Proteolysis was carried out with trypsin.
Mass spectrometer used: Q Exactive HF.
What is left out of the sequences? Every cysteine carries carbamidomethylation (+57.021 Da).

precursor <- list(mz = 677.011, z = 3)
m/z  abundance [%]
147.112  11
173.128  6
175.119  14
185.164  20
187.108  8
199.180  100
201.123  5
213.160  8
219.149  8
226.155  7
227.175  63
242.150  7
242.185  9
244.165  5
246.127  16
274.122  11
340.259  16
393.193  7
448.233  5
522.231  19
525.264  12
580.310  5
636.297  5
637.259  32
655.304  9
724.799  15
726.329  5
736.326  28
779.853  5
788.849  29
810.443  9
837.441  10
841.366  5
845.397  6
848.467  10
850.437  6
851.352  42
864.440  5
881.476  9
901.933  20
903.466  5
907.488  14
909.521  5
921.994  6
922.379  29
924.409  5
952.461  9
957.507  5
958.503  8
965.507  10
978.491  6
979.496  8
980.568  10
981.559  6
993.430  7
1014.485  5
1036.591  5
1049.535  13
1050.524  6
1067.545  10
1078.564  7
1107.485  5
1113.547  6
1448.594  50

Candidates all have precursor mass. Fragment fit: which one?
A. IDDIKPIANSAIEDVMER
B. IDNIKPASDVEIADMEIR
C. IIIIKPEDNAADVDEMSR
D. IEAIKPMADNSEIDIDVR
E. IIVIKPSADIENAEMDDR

Final answer: C, IIIIKPEDNAADVDEMSR.

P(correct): 99%
Annotation:
y1 175.119
a2 199.180
internal KP 226.155
b2 227.175
internal IK 242.185
b3 340.259
y3 393.193
y4 522.231
y5 637.259
y13 2+ 724.799
y6 736.326
y14-H2O 2+ 779.853
y14 2+ 788.849
y15 2+ 845.397
y7 851.352
y16 2+ 901.933
y8 922.379
y9 993.430
b9 1036.591
y10 1107.485
y13 1448.594